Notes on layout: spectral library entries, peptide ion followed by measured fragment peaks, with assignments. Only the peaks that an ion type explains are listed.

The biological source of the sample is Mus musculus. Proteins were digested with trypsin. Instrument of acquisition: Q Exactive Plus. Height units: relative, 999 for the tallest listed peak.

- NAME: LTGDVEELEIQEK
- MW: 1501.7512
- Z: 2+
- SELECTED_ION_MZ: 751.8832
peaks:
> 129.102 (437) = y1-H2O
> 130.086 (145) = y1-NH3
> 147.112 (344) = y1
> 159.076 (96) = TG internal
> 187.143 (999) = a2
> 197.127 (177) = b2-H2O
> 215.138 (912) = b2
> 243.133 (104) = EL internal
> 244.165 (511) = a3
> 254.150 (169) = b3-H2O
> 258.144 (125) = y2-H2O
> 274.103 (603) = TGD internal
> 386.202 (198) = y3-H2O
> 387.187 (662) = b4
> 404.213 (361) = y3
> 517.297 (435) = y4
> 646.336 (410) = y5
> 759.419 (488) = y6
> 888.461 (577) = y7
> 986.479 (124) = b9
> 1017.506 (997) = y8
> 1116.571 (370) = y9
> 1288.626 (859) = y11
> 1389.662 (136) = y12
P(correct): 99%

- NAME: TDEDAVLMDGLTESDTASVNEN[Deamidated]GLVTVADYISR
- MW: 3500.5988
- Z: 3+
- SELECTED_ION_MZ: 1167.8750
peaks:
> 245.124 (43) = y2-NH3
> 262.151 (178) = y2
> 272.159 (34) = GLT internal
> 286.139 (127) = DAV internal
> 360.102 (36) = DED internal
> 375.234 (116) = y3
> 387.186 (44) = DGLT internal
> 399.222 (29) = DAVL internal
> 431.141 (63) = DEDA internal
> 443.140 (48) = b4-H2O
> 461.153 (55) = b4
> 504.195 (37) = a5
> 532.187 (220) = b5
> 538.299 (330) = y4
> 603.265 (71) = a6
> 613.245 (171) = b6-H2O
> 631.251 (275) = b6
> 653.325 (196) = y5
> 724.362 (517) = y6
> 726.333 (62) = b7-H2O
> 744.334 (138) = b7
> 823.427 (300) = y7
> 875.384 (45) = b8
> 924.474 (999) = y8
> 1023.545 (617) = y9
> 1047.428 (52) = b10
> 1136.636 (165) = y10
> 1160.507 (46) = b11
> 1193.658 (257) = y11
> 1290.665 (46) = y12-H2O
> 1308.676 (470) = y12
> 1437.731 (140) = y13
> 1534.723 (73) = y14-NH3
> 1551.771 (560) = y14
> 1650.832 (44) = y15
> 1737.848 (128) = y16
P(correct): 95%